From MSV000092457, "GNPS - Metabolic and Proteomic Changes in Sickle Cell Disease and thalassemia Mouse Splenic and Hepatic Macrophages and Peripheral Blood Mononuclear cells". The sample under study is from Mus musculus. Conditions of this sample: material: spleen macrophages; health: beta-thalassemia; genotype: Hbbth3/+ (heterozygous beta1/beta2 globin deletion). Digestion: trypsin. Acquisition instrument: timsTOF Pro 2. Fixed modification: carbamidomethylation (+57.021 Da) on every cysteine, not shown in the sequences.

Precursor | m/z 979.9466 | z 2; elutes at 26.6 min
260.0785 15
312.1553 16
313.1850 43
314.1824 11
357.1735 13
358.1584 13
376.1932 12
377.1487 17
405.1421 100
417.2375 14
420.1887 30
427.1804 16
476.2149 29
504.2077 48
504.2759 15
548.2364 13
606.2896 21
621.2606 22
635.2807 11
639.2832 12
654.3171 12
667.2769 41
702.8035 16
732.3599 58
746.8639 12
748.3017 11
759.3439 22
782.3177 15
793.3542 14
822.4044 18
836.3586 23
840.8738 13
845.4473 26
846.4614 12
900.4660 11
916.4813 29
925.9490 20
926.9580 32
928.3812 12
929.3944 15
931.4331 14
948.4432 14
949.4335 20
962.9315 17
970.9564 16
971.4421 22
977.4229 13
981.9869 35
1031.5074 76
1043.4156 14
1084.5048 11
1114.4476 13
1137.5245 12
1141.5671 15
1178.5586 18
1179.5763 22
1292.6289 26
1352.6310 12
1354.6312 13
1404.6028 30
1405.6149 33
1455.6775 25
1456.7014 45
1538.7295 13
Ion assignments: 417.2375 is y3, 504.2759 is y4, 732.3599 is y6, 845.4473 is y7, 916.4813 is y8, 1031.5074 is y9, 1292.6289 is y11, 1455.6775 is y12, 405.1421 is b3, 504.2077 is b4, 667.2769 is b5, 928.3812 is b7, 1043.4156 is b8, 1114.4476 is b9, 377.1487 is a3, 476.2149 is a4, 971.4421 is parent-17^2, 357.1735 is internal QEV
Shortlist:
1. M[+15.9949]QEVYNFN[+0.9840]AINNSEIR (0.99)
Cleavages seen: 9 of 15; From protein: Leukotriene A-4 hydrolase (Lta4h, P24527); Location: 521-536; Organism: Mus musculus; Precursor neutral mass: 1957.879 Da